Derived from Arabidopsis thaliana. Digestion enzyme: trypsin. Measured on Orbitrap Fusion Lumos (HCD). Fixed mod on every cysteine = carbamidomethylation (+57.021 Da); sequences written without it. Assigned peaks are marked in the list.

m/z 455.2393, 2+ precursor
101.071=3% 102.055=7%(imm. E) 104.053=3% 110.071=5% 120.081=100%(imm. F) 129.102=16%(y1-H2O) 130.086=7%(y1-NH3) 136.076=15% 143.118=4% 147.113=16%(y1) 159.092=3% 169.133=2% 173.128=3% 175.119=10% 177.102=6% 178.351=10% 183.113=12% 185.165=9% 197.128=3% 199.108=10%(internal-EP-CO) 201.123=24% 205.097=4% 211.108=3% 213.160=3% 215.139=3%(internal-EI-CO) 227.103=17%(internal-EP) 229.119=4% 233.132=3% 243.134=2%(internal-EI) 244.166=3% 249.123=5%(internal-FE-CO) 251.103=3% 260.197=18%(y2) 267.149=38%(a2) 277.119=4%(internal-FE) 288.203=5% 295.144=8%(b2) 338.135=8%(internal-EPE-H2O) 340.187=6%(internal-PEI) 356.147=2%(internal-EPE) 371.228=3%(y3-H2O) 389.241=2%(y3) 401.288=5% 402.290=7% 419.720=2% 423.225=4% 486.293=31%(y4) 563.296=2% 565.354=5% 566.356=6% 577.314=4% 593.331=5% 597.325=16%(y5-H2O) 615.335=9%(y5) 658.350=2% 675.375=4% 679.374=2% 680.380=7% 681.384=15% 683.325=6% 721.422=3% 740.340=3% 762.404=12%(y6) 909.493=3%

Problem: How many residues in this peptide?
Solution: 7 residues long.

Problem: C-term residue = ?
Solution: K, that is, lysine.

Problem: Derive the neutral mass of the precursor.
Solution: Mass (neutral) 908.464 Da, computed as (m/z − 1.00728) × 2.

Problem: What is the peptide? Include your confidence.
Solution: FFEPEIK
Match confidence: 99%

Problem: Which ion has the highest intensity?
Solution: m/z 120.081 is identified as imm. F, representing the immonium ion of phenylalanine.